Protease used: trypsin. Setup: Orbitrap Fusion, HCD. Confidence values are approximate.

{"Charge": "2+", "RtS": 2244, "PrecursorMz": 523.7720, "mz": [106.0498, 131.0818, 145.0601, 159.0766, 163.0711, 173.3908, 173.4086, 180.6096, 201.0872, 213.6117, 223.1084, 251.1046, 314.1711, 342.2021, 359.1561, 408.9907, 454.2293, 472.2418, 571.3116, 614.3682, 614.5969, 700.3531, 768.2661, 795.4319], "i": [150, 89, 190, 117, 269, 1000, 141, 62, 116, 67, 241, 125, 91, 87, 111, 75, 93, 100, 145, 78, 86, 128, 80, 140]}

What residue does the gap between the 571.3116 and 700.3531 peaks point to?
A residue mass of 129.0426, that of glutamate (E), matches the observed gap of 129.0415.

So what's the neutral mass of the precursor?
Take the m/z, subtract 1.00728, multiply what remains by 2, and you get 1045.529 Da.

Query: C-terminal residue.
S, serine.

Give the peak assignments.
106.05 is y1 | 163.07 is y2 | 159.08 is b2 | 359.16 is b4 | 472.24 is b5 | 571.31 is b6 | 700.35 is b7 | 145.06 is y2-H2O | 454.23 is b5-H2O | 131.08 is a2 | 314.17 is internal-AEL | 342.20 is internal-ELV

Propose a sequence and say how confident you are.
  SAAELVEALGS - confident

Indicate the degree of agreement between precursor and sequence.
Calculation gives m/z 523.7719, hence an error of +0.3 ppm.